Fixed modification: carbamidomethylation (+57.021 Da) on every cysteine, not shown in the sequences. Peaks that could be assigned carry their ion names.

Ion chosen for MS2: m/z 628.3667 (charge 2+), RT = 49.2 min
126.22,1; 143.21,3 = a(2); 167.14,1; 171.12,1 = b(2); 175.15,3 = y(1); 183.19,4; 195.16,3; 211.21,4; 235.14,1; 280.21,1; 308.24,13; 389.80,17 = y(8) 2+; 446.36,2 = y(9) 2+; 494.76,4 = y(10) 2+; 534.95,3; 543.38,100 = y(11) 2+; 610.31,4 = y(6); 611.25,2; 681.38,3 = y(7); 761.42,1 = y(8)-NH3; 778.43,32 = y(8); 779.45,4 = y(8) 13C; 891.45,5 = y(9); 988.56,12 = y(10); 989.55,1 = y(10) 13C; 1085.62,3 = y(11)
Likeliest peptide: GIPPLPAGGAHIR
Est. probability: 0.99
Modifications: none
Chemical formula: C57H94N18O14
Share of listed intensity explained: 85%
Residues the ladder does not order: G1-I2, G8-I12

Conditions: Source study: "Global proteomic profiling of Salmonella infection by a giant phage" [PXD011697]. Source organism: Salmonella phage SPN3US. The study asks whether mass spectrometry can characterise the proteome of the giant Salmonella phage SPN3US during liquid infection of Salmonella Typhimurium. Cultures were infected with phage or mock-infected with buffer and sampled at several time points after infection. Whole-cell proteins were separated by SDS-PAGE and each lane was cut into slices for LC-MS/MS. Digestion protease: trypsin. The peptides were measured on Orbitrap Fusion Lumos. Fragment tolerance: 0.5 m/z.